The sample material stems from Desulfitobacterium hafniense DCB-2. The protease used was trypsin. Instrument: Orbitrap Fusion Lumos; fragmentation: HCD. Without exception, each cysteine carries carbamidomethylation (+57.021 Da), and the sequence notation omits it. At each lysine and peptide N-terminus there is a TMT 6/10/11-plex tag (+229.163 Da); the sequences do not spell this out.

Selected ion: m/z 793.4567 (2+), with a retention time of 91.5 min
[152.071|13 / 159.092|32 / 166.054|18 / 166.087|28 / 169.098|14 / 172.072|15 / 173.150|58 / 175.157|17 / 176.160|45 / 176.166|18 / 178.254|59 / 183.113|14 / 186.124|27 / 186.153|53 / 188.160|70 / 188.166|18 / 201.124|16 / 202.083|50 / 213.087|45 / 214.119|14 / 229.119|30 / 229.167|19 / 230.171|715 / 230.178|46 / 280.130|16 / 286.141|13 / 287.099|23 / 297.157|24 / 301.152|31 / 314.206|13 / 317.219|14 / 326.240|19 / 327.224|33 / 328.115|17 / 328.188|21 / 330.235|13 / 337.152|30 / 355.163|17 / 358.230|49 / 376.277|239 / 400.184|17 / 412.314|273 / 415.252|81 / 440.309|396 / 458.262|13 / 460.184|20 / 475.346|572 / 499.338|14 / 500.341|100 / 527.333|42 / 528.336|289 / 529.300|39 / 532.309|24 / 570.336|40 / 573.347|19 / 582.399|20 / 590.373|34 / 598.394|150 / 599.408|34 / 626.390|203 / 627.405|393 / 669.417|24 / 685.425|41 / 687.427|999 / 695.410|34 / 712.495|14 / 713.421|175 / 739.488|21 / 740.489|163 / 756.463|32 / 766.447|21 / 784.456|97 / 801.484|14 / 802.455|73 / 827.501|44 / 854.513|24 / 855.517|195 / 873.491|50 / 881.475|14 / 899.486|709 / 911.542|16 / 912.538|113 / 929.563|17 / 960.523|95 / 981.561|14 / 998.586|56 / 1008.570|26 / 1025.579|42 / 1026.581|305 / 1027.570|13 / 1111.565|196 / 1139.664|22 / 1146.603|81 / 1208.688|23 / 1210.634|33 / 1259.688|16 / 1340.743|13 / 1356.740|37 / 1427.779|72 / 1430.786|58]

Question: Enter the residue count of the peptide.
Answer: 10 residues in total.

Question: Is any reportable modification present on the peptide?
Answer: None to report.

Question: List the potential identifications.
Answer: PLWSADPDVK (almost certain, 99%)

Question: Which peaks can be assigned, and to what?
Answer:
376.277  y_1
475.346  y_2
590.373  y_3
687.427  y_4
802.455  y_5
873.491  y_6
960.523  y_7
1146.603  y_8
1259.688  y_9
327.224  b_1
440.309  b_2
626.390  b_3
713.421  b_4
784.456  b_5
899.486  b_6
1111.565  b_8
1210.634  b_9
573.347  y_3-NH3
669.417  y_4-H2O
695.410  b_4-H2O
766.447  b_5-H2O
881.475  b_6-H2O
412.314  a_2
598.394  a_3
685.425  a_4
756.463  a_5
213.087  int(DP)
328.115  int(DPD)
460.184  int(WSAD)
159.092  immonium W
230.171  intact tag

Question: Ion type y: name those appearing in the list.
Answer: y1, y2, y3, y4, y5, y6, y7, y8 and y9.

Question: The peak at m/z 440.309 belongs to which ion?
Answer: The ion b_2 accounts for m/z 440.309: the first 2 residues (PL), charge 1+.

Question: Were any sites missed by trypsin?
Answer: No missed cleavages.

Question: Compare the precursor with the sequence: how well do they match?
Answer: Against the calculated m/z of 793.4531, the error is +4.5 ppm.